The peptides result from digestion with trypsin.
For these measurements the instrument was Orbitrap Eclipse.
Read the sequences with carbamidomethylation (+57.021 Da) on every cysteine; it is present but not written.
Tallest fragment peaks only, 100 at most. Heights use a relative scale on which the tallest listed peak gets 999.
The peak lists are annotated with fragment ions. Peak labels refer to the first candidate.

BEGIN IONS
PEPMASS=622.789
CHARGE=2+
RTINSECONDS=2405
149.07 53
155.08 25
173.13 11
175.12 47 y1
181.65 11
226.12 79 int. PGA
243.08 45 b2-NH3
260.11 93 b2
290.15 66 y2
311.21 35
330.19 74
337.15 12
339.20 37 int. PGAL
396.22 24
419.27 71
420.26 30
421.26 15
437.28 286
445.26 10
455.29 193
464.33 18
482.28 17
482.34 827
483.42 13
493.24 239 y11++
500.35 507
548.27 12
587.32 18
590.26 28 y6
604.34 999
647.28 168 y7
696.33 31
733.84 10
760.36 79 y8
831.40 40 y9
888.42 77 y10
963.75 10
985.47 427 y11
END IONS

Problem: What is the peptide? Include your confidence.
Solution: MQPGALGGGADDR (confidence 0.99)

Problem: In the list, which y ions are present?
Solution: y1, y2, y6, y7, y8, y9, y10 and y11.

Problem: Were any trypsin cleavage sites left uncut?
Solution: No site was missed.

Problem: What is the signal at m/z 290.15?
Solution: mz=290.15; ion=y2; description=the last 2 residues (DR), charge 1+

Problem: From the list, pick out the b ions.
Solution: b2.